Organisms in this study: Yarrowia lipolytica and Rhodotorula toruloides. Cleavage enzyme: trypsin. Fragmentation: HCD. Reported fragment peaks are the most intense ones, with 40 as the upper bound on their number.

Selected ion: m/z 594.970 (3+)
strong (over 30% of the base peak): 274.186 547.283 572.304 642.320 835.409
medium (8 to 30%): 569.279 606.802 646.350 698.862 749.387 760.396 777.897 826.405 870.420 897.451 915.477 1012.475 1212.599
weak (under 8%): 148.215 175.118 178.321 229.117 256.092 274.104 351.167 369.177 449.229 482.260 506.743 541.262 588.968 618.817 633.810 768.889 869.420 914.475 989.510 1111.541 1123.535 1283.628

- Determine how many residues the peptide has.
  A total of 17 residues.

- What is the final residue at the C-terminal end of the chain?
  Arginine, symbol R.

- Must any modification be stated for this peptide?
  No, none to report.

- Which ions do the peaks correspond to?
  175.118 [y(1)] | 547.283 [y(5)] | 646.350 [y(6)] | 760.396 [y(7)] | 897.451 [y(8)] | 449.229 [y(8)++] | 1012.475 [y(9)] | 506.743 [y(9)++] | 1111.541 [y(10)] | 1212.599 [y(11)] | 606.802 [y(11)++] | 1283.628 [y(12)] | 642.320 [y(12)++] | 698.862 [y(13)++] | 749.387 [y(14)++] | 777.897 [y(15)++] | 835.409 [y(16)++] | 229.117 [b(2)] | 569.279 [b(11)++] | 618.817 [b(12)++] | 633.810 [y(12)-NH3++] | 768.889 [y(15)-H2O++] | 826.405 [y(16)-H2O++] | 369.177 [b(4)-H2O] | 482.260 [b(5)-H2O] | 588.968 [prec-H2O+++] | 256.092 [int. DGT-H2O] | 274.104 [int. DGT]

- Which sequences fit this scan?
  LDGTLATVDHNVPTSSR, 99%

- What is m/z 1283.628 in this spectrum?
  The peak at m/z 1283.628 comes from y(12), that is, the last 12 residues (ATVDHNVPTSSR), charge 1+.